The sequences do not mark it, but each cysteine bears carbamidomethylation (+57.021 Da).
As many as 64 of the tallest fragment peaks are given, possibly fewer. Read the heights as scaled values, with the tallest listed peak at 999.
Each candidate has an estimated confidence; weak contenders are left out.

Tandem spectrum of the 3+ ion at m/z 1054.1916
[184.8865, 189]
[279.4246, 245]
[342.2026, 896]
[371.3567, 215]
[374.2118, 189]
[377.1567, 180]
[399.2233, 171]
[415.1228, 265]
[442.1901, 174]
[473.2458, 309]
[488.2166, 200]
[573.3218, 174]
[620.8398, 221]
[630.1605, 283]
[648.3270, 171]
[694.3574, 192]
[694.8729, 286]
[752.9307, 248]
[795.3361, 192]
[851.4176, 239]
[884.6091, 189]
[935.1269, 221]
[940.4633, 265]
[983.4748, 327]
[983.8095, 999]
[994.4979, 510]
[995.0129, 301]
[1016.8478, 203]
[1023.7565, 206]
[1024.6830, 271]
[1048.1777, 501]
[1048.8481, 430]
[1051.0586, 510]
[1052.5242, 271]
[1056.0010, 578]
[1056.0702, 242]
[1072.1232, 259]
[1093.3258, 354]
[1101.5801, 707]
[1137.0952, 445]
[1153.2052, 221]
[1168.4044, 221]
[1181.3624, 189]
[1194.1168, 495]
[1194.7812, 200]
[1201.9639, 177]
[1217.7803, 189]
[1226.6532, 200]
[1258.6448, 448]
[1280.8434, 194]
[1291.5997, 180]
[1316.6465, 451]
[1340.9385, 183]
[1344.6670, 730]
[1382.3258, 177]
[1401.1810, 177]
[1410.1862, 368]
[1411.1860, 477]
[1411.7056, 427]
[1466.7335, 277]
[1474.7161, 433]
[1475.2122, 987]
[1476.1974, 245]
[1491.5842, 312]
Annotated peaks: 620.8398 is y11++, 994.4979 is y18++, 1051.0586 is y19++ +L, 1101.5801 is y20++ +T, 1137.0952 is y21++ +A, 1194.1168 is y22++ +N, 1258.6448 is y23++ +E, 1344.6670 is y25++ +GD, 1410.1862 is y26++ +M, 940.4633 is y26+++, 1474.7161 is y27++ +E, 983.4748 is y27+++, 342.2026 is b3+ +IVE, 473.2458 is b4+ +M, 1401.1810 is y26-H2O++, 1048.1777 is prec-H2O+++, 983.8095 is y27+++ isotope, 1475.2122 is y27++ isotope
Potential peptides:
  IVEMGDENATLDGTDVLFTGREFFVGLSK [good, 90%]
Intensity explained: 45%
Observed mass: 3159.553 Da

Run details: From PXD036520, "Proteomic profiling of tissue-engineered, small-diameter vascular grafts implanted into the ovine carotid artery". Sample origin: Ovis aries. The proteins were cleaved with trypsin. Mass spectrometer: timsTOF Pro.